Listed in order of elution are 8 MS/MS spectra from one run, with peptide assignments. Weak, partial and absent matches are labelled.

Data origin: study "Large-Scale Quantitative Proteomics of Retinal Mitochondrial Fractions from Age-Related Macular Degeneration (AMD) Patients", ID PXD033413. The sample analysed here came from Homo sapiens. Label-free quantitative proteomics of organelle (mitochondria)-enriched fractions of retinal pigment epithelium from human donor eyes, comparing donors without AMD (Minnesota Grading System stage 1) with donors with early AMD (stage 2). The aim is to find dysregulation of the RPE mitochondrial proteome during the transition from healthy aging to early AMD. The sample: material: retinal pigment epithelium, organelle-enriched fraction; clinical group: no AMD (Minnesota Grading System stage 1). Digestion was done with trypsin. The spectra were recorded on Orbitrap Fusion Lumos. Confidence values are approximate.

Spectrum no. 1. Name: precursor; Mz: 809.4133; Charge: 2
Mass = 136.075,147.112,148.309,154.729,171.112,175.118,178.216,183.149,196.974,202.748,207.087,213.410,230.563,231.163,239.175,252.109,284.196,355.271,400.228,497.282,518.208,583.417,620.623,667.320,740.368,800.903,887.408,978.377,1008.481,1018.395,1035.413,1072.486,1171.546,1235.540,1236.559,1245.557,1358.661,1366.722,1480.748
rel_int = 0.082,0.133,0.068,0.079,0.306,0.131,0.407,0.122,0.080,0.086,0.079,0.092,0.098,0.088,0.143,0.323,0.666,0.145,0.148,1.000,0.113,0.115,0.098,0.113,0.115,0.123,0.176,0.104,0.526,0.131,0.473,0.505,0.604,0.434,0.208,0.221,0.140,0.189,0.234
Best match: HNEETGD[Dehydrated]NVGPLIIK
Probability correct: 0.35
Could also be: HNEET[Dehydrated]GDNVGPLIIK, 0.25; HNE[Dehydrated]ETGDNVGPLIIK, 0.15; HNEE[Dehydrated]TGDNVGPLIIK, 0.15
Measured neutral mass: 1616.812 Da
Fragment annotation for the first candidate:
1035.41 b10
252.11 b2
1480.75 y14
1245.56 b12
1366.72 y13
355.27 y3-18
147.11 y1
1018.40 b10-17
800.90 precursor-17^2
583.42 y5
518.21 b10^2
978.38 b9

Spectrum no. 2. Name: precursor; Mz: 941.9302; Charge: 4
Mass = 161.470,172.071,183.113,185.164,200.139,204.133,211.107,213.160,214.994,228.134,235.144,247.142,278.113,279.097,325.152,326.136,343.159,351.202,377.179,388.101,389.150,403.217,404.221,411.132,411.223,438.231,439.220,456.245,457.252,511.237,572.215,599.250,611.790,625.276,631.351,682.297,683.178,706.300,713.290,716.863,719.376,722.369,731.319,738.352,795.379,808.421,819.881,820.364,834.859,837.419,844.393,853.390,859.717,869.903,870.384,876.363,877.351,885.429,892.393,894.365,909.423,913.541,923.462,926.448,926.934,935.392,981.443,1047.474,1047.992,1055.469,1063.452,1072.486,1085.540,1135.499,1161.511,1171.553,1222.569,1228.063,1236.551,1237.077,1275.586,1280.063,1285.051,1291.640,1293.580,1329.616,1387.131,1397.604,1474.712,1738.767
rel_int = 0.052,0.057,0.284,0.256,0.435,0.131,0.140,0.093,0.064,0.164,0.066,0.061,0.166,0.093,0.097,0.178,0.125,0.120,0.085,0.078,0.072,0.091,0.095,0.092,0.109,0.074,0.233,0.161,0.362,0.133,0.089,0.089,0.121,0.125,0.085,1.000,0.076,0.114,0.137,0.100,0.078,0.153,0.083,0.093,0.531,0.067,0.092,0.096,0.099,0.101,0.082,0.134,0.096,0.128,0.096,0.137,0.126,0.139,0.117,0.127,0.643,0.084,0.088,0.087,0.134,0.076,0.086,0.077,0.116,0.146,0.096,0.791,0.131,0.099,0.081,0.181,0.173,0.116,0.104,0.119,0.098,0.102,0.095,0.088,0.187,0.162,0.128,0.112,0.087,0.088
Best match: QVDLC[Carbamidomethyl]N[Deamidated]YVSVNGATAHPHIENDGTVYNIGNC[Carbamidomethyl]FGK
Probability correct: 0.55
Could also be: QVDLC[Carbamidomethyl]NYVSVN[Deamidated]GATAHPHIENDGTVYNIGNC[Carbamidomethyl]FGK, 0.25
Measured neutral mass: 3763.692 Da
Fragment annotation for the first candidate:
682.30 y6
1072.49 y9
909.42 y8
795.38 y7
200.14 a2
439.22 b4-17
1293.58 b11
1171.55 y10
326.14 b3-17
278.11 YN internal
228.13 b2
1329.62 y12
456.25 b4
1055.47 y9-17
211.11 b2-17
713.29 b6-18
511.24 y4
204.13 y2
894.37 b7
343.16 b3
625.28 y5
351.20 y3
892.39 y8-17
1228.06 y23-17^2
325.15 b3-18
279.10 N[Deamidated]Y internal
599.25 b5-17
377.18 VYN internal
1047.47 b29^3
438.23 b4-18
389.15 DLC[Carbamidomethyl] internal
172.07 NG internal

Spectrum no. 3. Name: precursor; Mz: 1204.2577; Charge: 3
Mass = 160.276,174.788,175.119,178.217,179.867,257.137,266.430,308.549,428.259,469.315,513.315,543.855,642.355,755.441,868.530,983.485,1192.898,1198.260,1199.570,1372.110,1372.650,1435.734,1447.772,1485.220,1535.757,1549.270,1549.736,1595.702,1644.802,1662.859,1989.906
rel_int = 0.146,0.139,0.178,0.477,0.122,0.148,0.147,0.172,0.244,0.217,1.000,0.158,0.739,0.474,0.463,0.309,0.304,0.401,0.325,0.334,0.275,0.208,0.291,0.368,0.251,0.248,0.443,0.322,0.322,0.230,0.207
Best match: TTTWTRPIMQLAEDGASGSATNSNNHLIEPQIR via the M+1 peak
Probability correct: 0.20
Could also be: TTTWTRPIMQLAEDGASGSATNSN[Deamidated]NHLIEPQIR, 0.15; TTTWTRPIMQLAEDGASGSATN[Deamidated]SNNHLIEPQIR, 0.10; TTTWTRPIMQLAEDGASGSATNSNN[Deamidated]HLIEPQIR, 0.10
Measured neutral mass: 3609.751 Da (M+1 peak)
Fragment annotation for the first candidate:
513.32 y4
642.36 y5
755.44 y6
868.53 y7
1198.26 precursor-17^3
1644.80 b14
983.49 y19^2
175.12 y1

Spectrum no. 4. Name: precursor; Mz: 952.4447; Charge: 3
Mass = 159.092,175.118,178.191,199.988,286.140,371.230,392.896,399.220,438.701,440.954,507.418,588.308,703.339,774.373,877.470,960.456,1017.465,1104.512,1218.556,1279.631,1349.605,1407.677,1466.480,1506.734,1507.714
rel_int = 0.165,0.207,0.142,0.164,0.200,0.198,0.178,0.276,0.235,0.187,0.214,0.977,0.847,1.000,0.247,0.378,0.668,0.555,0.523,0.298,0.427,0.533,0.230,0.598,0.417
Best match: GDLIILDHDTGEQVMNSGWAN[Deamidated]GINER
Probability correct: 0.98
Modified residues: deamidation on N21; Mass error: -2.4 ppm; Bond coverage: 14 of 25; Measured neutral mass: 2854.312 Da
Fragment annotation:
774.37 y7
588.31 y5
703.34 y6
1017.47 y9
1506.73 b14
1104.51 y10
1407.68 b13
1218.56 y11
1349.61 y12
960.46 y8
1279.63 b12
399.22 b4
877.47 b8
175.12 y1
286.14 b3
371.23 a4
159.09 imm W

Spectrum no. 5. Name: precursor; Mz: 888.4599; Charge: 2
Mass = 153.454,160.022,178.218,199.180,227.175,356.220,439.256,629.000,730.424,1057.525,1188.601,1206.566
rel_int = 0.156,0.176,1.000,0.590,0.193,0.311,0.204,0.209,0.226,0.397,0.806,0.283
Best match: IIETMPMTEKVEELL
Probability correct: 0.90
Modified residues: none; Mass error: -2.5 ppm; Bond coverage: 4 of 14; Measured neutral mass: 1774.905 Da
Fragment annotation:
1188.60 y10
199.18 a2
356.22 b3
730.42 y6
439.26 b4-18
227.18 b2

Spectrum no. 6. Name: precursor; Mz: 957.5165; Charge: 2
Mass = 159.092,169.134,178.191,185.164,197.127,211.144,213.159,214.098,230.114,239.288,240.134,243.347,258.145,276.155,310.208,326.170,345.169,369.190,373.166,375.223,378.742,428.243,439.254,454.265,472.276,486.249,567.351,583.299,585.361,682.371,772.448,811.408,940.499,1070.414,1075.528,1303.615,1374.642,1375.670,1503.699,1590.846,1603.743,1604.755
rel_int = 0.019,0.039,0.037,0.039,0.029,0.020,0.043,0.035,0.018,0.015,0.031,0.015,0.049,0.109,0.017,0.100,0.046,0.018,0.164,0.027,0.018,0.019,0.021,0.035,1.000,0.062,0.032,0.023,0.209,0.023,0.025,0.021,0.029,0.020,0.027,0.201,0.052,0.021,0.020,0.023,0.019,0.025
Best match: ATQPMKSVLWWLPVEK via the M+1 peak
Probability correct: 0.45
Measured neutral mass: 1913.018 Da (M+1 peak)
Fragment annotation:
472.28 y4
585.36 y5
373.17 WW internal
276.16 y2
326.17 PVE internal
486.25 LWW internal
258.15 y2-18
345.17 WW-28 internal
213.16 VL internal
169.13 PV-28 internal
185.16 VL-28 internal
454.27 y4-18
567.35 y5-18
940.50 y7-17
197.13 PV internal
375.22 y3
583.30 WWLP internal
439.25 LPVE internal
211.14 LP internal
159.09 imm W
230.11 TQ internal

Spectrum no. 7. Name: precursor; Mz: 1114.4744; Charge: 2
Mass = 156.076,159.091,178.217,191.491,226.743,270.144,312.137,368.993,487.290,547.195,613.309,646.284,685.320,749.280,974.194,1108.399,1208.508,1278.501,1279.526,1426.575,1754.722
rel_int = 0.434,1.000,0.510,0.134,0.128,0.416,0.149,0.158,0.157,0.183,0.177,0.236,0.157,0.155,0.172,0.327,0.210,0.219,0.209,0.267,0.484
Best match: SSLWPMTFGLAC[Carbamidomethyl]C[Carbamidomethyl]AVEMMH
Probability correct: 0.90
Modified residues: carbamidomethylation on C12 and carbamidomethylation on C13; Mass error: -2.3 ppm; Bond coverage: 5 of 18; Measured neutral mass: 2226.934 Da
Fragment annotation:
159.09 imm W
1754.72 y15
156.08 y1
270.14 b3-18
1108.40 y9
1278.50 y11
547.20 y4

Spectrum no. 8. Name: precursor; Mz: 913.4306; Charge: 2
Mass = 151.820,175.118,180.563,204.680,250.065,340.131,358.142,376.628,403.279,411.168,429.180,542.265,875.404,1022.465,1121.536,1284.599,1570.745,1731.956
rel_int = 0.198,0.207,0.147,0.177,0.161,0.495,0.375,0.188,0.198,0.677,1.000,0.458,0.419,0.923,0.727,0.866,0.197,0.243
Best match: C[Pyro-carbamidomethyl]ITALYVFAETHFDR
Probability correct: 0.70
Measured neutral mass: 1824.847 Da
Fragment annotation:
429.18 b4
1022.47 y8
1284.60 y10
1121.54 y9
411.17 b4-18
340.13 b3-18
542.27 b5
875.40 y7
358.14 b3
175.12 y1